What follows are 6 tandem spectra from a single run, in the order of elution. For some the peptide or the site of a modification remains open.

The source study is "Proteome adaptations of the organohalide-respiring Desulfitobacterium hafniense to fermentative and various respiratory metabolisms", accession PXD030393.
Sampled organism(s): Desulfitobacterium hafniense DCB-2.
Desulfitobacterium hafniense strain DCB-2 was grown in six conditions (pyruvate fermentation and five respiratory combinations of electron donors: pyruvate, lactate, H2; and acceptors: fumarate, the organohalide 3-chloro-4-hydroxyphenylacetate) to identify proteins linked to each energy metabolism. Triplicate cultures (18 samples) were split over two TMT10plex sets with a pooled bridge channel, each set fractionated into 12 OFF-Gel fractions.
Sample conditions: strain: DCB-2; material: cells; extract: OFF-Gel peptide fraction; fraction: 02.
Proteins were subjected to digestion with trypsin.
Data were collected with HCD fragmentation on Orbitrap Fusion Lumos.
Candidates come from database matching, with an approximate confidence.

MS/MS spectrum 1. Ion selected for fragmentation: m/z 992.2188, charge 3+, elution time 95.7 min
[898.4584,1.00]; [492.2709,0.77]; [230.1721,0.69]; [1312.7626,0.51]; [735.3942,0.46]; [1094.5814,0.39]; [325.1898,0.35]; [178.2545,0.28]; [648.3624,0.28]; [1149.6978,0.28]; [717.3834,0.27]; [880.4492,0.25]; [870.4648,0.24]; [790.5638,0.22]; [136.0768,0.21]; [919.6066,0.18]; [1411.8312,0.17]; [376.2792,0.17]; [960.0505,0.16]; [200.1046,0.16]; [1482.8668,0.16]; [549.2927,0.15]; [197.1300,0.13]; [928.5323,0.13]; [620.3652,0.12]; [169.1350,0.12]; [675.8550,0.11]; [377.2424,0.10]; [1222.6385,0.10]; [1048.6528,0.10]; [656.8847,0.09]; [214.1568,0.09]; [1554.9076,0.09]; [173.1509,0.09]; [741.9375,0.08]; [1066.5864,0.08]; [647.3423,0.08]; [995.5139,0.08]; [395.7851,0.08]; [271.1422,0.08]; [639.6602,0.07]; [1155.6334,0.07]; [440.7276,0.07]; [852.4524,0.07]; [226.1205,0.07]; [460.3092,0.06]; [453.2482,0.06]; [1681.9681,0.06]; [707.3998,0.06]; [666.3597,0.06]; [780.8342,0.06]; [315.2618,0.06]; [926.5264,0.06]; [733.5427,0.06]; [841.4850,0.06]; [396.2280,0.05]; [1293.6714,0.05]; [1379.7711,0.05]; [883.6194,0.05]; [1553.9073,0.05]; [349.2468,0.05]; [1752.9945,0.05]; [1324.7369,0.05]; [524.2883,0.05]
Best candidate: (+229.16)-FN(+0.98)GVSYPVQAGAAAVYTEEGK(+229.16)K(+229.16) 99%
Theoretical neutral mass: 2973.6056 Da; Precursor mass error: +9.7 ppm; Cleavages seen: 20 of 21
Peak annotations:
- imm Y, 136.0768
- PV-CO internal, 169.1350
- PV internal, 197.1300
- QA internal, 200.1046
- intact tag, 230.1721
- AGAA internal, 271.1422
- PVQ internal, 325.1898
- a1, 349.2468
- y1, 376.2792
- b1, 377.2424
- y3^2+, 395.7851
- PVQA internal, 396.2280
- PVQAG internal, 453.2482
- y4^2+, 460.3092
- b2, 492.2709
- PVQAGA internal, 524.2883
- b3, 549.2927
- a4, 620.3652
- b4, 648.3624
- y7^2+, 656.8847
- a5, 707.3998
- b5-H2O, 717.3834
- y2, 733.5427
- b5, 735.3942
- y9^2+, 741.9375
- y3, 790.5638
- y12^2+, 841.4850
- a6, 870.4648
- b6-H2O, 880.4492
- b6, 898.4584
- y4, 919.6066
- b7, 995.5139
- y5, 1048.6528
- a8, 1066.5864
- b8, 1094.5814
- y6, 1149.6978
- y18-NH3^2+, 1155.6334
- b9, 1222.6385
- b10, 1293.6714
- y7, 1312.7626
- y8, 1411.8312
- y9, 1482.8668
- y10, 1553.9073
- y10 isotope, 1554.9076
- y12, 1681.9681
- y13, 1752.9945

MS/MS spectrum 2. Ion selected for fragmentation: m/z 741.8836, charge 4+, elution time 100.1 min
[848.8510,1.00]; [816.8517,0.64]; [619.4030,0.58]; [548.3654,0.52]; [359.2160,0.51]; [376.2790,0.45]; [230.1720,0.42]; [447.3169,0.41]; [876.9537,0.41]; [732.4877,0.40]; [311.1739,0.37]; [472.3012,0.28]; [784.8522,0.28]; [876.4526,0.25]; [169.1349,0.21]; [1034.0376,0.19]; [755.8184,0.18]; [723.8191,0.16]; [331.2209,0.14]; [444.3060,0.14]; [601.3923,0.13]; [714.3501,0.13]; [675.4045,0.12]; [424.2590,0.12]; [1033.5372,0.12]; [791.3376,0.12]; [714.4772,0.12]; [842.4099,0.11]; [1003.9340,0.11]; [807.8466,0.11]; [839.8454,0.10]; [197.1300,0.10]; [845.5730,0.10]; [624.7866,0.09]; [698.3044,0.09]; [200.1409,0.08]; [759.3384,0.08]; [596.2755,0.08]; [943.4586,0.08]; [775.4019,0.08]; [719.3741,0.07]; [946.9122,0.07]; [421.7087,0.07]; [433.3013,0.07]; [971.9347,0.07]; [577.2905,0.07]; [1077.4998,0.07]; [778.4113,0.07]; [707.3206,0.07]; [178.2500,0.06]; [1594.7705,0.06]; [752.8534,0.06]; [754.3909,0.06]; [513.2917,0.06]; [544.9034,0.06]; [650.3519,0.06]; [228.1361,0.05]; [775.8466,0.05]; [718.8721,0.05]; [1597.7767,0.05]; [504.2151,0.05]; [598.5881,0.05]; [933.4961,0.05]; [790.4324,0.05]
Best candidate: (+229.16)-EAM(+15.99)HQTTM(+31.99)GMDADPVNLLLATAK(+229.16) 50% / (+229.16)-EAM(+15.99)HQTTMGM(+31.99)DADPVNLLLATAK(+229.16) 40%
Too few site-determining ions to place the modification firmly.
Peak annotations for the leading candidate:
- PV-CO internal, 169.1349
- PV internal, 197.1300
- NL-CO internal, 200.1409
- NL internal, 228.1361
- intact tag, 230.1720
- PVN internal, 311.1739
- a1, 331.2209
- b1, 359.2160
- y1, 376.2790
- b5^2+, 421.7087
- PVNL internal, 424.2590
- y2, 447.3169
- b3-CH4SO, 513.2917
- y3, 548.3654
- b3, 577.2905
- y4-H2O, 601.3923
- y4, 619.4030
- b4-CH4SO, 650.3519
- b10^2+, 698.3044
- b4, 714.3501
- y5-H2O, 714.4772
- y5, 732.4877
- b11^2+, 755.8184
- b5-CH4SO, 778.4113
- b12^2+, 791.3376
- b13-H2O^2+, 839.8454
- b5, 842.4099
- y6, 845.5730
- b13^2+, 848.8510
- b6, 943.4586
- b15^2+, 946.9122
- b16^2+, 1003.9340

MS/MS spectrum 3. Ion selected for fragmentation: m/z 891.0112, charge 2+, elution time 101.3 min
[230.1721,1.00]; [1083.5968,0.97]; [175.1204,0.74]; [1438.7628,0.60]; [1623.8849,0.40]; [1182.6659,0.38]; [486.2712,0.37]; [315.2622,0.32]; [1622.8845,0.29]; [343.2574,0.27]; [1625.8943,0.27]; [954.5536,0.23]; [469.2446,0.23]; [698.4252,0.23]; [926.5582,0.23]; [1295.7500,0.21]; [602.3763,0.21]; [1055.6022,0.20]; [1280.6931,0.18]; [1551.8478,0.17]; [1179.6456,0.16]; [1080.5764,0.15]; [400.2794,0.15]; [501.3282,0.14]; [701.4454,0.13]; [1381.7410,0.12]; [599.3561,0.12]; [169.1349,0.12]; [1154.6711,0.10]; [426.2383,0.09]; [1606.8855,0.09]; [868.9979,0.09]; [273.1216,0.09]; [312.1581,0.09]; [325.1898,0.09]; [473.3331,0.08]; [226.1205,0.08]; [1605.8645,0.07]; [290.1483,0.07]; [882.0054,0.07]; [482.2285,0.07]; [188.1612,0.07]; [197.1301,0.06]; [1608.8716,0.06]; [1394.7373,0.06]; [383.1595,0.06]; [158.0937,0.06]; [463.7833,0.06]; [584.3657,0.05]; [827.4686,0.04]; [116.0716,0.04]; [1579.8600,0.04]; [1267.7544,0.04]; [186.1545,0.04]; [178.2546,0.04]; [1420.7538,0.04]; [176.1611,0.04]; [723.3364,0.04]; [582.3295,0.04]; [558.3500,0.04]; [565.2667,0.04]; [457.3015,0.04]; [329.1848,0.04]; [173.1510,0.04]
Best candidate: (+229.16)-IGTTVN(-17.03)GVEVLPVDR 70%
Peak annotations:
- y1-NH3, 158.0937
- PV-CO internal, 169.1349
- y1, 175.1204
- PV internal, 197.1301
- intact tag, 230.1721
- y2-NH3, 273.1216
- y2, 290.1483
- PVD internal, 312.1581
- a1, 315.2622
- b1, 343.2574
- N(-17.03)GVE internal, 383.1595
- b2, 400.2794
- y4-NH3, 469.2446
- a3, 473.3331
- y4, 486.2712
- b3, 501.3282
- y5-NH3, 582.3295
- b4-H2O, 584.3657
- y5, 599.3561
- b4, 602.3763
- y6, 698.4252
- b5, 701.4454
- y7, 827.4686
- p-H2O^2+, 882.0054
- a8, 926.5582
- b8, 954.5536
- a9, 1055.6022
- y10, 1080.5764
- b9, 1083.5968
- a10, 1154.6711
- y11, 1179.6456
- b10, 1182.6659
- a11, 1267.7544
- y12, 1280.6931
- b11, 1295.7500
- y13, 1381.7410
- y14-H2O, 1420.7538
- y14, 1438.7628

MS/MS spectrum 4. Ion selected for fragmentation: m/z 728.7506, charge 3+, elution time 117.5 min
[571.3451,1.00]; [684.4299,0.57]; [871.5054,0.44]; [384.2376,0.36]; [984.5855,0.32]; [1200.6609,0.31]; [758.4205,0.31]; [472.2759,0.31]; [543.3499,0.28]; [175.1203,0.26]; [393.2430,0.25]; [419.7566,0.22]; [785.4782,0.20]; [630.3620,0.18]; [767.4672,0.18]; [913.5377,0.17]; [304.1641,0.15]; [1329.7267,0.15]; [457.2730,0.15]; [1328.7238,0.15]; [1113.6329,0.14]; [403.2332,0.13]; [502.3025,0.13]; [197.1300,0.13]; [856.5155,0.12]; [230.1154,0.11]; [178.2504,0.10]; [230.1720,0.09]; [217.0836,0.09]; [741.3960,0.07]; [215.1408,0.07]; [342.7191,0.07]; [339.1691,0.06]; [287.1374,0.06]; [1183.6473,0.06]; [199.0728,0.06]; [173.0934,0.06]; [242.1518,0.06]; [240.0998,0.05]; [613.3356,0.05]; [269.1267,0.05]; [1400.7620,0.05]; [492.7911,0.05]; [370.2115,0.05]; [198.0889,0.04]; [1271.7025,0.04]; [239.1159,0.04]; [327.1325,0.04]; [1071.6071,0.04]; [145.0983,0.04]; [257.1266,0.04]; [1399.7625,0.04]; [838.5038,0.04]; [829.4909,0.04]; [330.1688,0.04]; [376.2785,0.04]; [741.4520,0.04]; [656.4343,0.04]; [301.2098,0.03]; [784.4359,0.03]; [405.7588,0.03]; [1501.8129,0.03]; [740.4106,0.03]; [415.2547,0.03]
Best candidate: (+229.16)-AGGGVITAGASEILQQVVER 99%
Theoretical neutral mass: 2183.2113 Da; Precursor mass error: +8.5 ppm; Cleavages seen: 17 of 19; Peptide ends: one end was not made by the enzyme
Peak annotations:
- TA-CO internal, 145.0983
- TA internal, 173.0934
- y1, 175.1203
- IT-H2O internal, 197.1300
- SE-H2O internal, 199.0728
- IT internal, 215.1408
- SE internal, 217.0836
- TAG internal, 230.1154
- intact tag, 230.1720
- LQ internal, 242.1518
- QQ internal, 257.1266
- y2-NH3, 287.1374
- b1, 301.2098
- y2, 304.1641
- SEI internal, 330.1688
- LQQ internal, 370.2115
- y3, 403.2332
- b3, 415.2547
- b4, 472.2759
- y4, 502.3025
- a5, 543.3499
- b5, 571.3451
- y5-NH3, 613.3356
- y5, 630.3620
- a6, 656.4343
- b6, 684.4299
- y6-H2O, 740.4106
- y6-NH3, 741.3960
- y6, 758.4205
- b7-H2O, 767.4672
- b7, 785.4782
- b8-H2O, 838.5038
- b8, 856.5155
- y7, 871.5054
- b9, 913.5377
- b11, 1071.6071
- y9, 1113.6329
- y10-NH3, 1183.6473
- b12, 1200.6609
- y11, 1271.7025
- y12, 1328.7238
- y12 isotope, 1329.7267
- y13, 1399.7625
- y13 isotope, 1400.7620

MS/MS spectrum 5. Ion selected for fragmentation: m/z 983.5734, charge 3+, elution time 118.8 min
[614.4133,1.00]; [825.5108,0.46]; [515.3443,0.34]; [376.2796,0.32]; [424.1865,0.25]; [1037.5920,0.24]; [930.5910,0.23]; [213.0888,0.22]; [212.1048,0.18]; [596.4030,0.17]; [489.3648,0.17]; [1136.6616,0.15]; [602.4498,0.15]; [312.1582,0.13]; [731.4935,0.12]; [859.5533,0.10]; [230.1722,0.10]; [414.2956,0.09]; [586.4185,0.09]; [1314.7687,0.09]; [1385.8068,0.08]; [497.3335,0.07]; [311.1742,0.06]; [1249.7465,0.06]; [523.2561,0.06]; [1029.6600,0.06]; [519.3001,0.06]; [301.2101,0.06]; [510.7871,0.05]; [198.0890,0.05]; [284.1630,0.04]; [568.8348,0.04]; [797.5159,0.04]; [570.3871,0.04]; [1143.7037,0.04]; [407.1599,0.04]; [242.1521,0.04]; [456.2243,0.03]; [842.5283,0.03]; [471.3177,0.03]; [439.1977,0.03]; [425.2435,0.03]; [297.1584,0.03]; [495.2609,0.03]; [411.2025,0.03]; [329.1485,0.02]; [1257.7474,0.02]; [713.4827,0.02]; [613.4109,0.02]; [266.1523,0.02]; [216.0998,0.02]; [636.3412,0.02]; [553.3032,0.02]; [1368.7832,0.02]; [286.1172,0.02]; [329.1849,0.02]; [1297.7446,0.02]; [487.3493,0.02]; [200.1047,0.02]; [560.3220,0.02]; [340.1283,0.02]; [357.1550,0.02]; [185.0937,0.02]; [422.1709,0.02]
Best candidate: (+229.16)-ALTVPNPDVIQSVAGNNVAQELIK(+229.16) 99%
Theoretical neutral mass: 2947.6748 Da; Precursor mass error: +8.0 ppm; Cleavages seen: 19 of 23; Peptide ends: one end was not made by the enzyme
Peak annotations:
- PD-CO internal, 185.0937
- QS-H2O internal, 198.0890
- AQ internal, 200.1047
- PN internal, 212.1048
- PD internal, 213.0888
- QS internal, 216.0998
- intact tag, 230.1722
- IQ internal, 242.1521
- GNN internal, 286.1172
- b1, 301.2101
- VPN internal, 311.1742
- PDV internal, 312.1582
- AQE internal, 329.1485
- IQS internal, 329.1849
- AGNN internal, 357.1550
- y1, 376.2796
- b2, 414.2956
- PNPD internal, 424.1865
- PDVI internal, 425.2435
- a3, 487.3493
- y2, 489.3648
- b3-H2O, 497.3335
- b3, 515.3443
- PNPDV internal, 523.2561
- PDVIQ internal, 553.3032
- a4, 586.4185
- b4-H2O, 596.4030
- y3, 602.4498
- b4, 614.4133
- PNPDVI internal, 636.3412
- y4-H2O, 713.4827
- y4, 731.4935
- a6, 797.5159
- b6, 825.5108
- y5-NH3, 842.5283
- y5, 859.5533
- y6, 930.5910
- y7, 1029.6600
- b8, 1037.5920
- b9, 1136.6616
- y8, 1143.7037
- b10, 1249.7465
- y9, 1257.7474
- y10-NH3, 1297.7446
- y10, 1314.7687
- y11-NH3, 1368.7832
- y11, 1385.8068

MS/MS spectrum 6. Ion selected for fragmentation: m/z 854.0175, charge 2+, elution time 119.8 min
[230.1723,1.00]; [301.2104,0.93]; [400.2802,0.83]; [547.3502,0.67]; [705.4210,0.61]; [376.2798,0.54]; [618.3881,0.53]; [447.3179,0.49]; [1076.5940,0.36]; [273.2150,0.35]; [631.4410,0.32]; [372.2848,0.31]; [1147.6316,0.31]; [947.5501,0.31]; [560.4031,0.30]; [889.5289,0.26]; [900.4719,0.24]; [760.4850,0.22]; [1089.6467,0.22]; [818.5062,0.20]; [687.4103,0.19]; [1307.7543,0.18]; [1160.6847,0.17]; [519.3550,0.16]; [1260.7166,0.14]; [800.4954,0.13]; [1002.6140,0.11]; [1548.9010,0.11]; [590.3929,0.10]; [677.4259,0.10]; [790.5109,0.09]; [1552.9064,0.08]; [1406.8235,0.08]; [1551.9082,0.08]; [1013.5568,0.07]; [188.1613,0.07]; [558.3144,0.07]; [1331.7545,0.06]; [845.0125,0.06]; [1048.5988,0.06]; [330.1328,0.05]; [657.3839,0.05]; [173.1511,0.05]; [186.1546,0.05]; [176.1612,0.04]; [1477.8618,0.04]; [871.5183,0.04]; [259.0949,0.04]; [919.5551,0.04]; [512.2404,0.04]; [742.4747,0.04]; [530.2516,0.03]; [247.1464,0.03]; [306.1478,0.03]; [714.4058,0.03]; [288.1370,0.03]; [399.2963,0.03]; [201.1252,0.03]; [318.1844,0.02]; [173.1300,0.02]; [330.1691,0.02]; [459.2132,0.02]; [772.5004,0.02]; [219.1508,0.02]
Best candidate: (+229.16)-AVFASIEEALAK(+229.16) 99%
Theoretical neutral mass: 1706.0020 Da; Precursor mass error: +10.8 ppm; Cleavages seen: 11 of 11; Peptide ends: one end was not made by the enzyme
Peak annotations:
- SI-CO internal, 173.1300
- SI internal, 201.1252
- VF-CO internal, 219.1508
- intact tag, 230.1723
- VF internal, 247.1464
- EE internal, 259.0949
- a1, 273.2150
- FAS-H2O internal, 288.1370
- b1, 301.2104
- FAS internal, 306.1478
- VFA internal, 318.1844
- EEA internal, 330.1328
- SIE internal, 330.1691
- a2, 372.2848
- y1, 376.2798
- b2, 400.2802
- y2, 447.3179
- SIEE internal, 459.2132
- a3, 519.3550
- b3, 547.3502
- y3, 560.4031
- a4, 590.3929
- b4, 618.3881
- y4, 631.4410
- a5, 677.4259
- b5-H2O, 687.4103
- b5, 705.4210
- y5-H2O, 742.4747
- y5, 760.4850
- a6, 790.5109
- b6-H2O, 800.4954
- b6, 818.5062
- p-H2O^2+, 845.0125
- y6-H2O, 871.5183
- y6, 889.5289
- a7, 919.5551
- b7, 947.5501
- y7, 1002.6140
- a8, 1048.5988
- b8, 1076.5940
- y8, 1089.6467
- b9, 1147.6316
- y9, 1160.6847
- b10, 1260.7166
- y10, 1307.7543
- b11, 1331.7545
- y11, 1406.8235